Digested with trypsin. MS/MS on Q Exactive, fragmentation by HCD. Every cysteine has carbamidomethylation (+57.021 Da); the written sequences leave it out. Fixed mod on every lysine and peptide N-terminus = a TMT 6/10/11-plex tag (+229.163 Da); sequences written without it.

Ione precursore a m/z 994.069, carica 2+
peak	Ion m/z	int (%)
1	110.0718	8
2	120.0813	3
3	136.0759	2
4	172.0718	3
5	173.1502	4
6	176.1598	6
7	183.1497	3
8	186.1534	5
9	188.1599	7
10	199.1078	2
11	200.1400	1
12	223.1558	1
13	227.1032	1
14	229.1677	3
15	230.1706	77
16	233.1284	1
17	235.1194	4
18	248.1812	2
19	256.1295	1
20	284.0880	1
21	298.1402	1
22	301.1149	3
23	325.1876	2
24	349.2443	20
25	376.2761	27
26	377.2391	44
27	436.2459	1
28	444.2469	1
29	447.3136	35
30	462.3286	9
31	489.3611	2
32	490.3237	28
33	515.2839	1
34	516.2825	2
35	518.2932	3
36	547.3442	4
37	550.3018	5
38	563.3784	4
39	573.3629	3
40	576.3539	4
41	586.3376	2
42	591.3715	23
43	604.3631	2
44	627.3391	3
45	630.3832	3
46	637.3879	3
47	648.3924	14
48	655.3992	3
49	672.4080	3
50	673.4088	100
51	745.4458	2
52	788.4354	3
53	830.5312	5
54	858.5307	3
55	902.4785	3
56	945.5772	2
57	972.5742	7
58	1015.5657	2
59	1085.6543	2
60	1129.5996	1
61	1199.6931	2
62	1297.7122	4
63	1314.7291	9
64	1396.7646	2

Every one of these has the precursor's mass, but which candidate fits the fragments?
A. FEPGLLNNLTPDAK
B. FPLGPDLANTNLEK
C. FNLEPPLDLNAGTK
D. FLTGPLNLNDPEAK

Candidate D. A count of matched b and y ions gives 3 for A, 2 for B, 3 for C and 19 for D.

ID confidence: confident
Fragment matches: imm(F) at 120.0813, internal PE-CO at 199.1078, internal PE at 227.1032, intact tag at 230.1706, internal TGP at 256.1295, internal PEA at 298.1402, internal PLN at 325.1876, a1 at 349.2443, y1 at 376.2761, b1 at 377.2391, y2 at 447.3136, a2 at 462.3286, b2 at 490.3237, a3 at 563.3784, b3-H2O at 573.3629, y3 at 576.3539, b3 at 591.3715, b4-H2O at 630.3832, b4 at 648.3924, y4-H2O at 655.3992, y4 at 673.4088, b5 at 745.4458, y5 at 788.4354, a6 at 830.5312, b6 at 858.5307, y6 at 902.4785, b7 at 972.5742, y7 at 1015.5657, b8 at 1085.6543, y8 at 1129.5996, b9 at 1199.6931, b10 at 1314.7291, y11 at 1396.7646